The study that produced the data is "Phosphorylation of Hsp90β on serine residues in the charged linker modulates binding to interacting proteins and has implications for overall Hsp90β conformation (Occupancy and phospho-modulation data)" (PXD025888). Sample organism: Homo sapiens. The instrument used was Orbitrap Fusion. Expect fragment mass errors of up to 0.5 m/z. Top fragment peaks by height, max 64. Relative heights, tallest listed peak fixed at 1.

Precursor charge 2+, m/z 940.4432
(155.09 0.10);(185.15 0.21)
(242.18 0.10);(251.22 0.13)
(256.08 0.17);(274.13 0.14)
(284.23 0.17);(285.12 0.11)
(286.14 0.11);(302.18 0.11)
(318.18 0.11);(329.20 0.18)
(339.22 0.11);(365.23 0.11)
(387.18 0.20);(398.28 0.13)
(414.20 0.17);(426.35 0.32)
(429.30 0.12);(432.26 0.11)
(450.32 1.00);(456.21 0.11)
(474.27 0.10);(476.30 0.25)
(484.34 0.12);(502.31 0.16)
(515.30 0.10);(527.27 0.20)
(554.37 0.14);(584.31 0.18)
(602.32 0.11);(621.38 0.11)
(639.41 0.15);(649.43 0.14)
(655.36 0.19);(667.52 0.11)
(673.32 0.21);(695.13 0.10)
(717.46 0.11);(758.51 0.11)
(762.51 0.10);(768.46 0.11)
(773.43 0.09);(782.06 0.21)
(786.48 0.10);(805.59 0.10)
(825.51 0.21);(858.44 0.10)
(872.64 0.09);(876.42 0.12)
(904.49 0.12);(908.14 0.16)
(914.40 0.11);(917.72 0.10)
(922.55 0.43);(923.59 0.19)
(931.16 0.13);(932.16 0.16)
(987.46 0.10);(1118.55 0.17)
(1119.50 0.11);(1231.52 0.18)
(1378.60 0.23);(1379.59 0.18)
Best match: K[+8.0142]DLHFLMEC[+57.0215]NHEYK[+8.0142]
Match confidence: 0.99
Not ruled out: none in contention
Calculated mass: 1878.8728 Da
Precursor error: -0.5 ppm
Intensity explained: 29%
Cleavages seen: 11 of 13
Species: Homo sapiens
Observed mass: 1878.872 Da
Stretches of unproven order: D2-L3, C9-N10
Interpreted peaks: y1 = 155.09, y2 = 318.18, y4 = 584.31, y6 = 858.44, y7 = 987.46, y8 = 1118.55, y9 = 1231.52, y10 = 1378.60, y11 2+ = 758.51, y13 2+ = 872.64, b3 = 365.23, b4 = 502.31, b5 = 649.43, b6 = 762.51, b11 2+ = 717.46, b12 2+ = 782.06, b4-H2O = 484.34, b7-NH3 = 876.42, a4 = 474.27, a5 = 621.38, y8 isotope = 1119.50, y10 isotope = 1379.59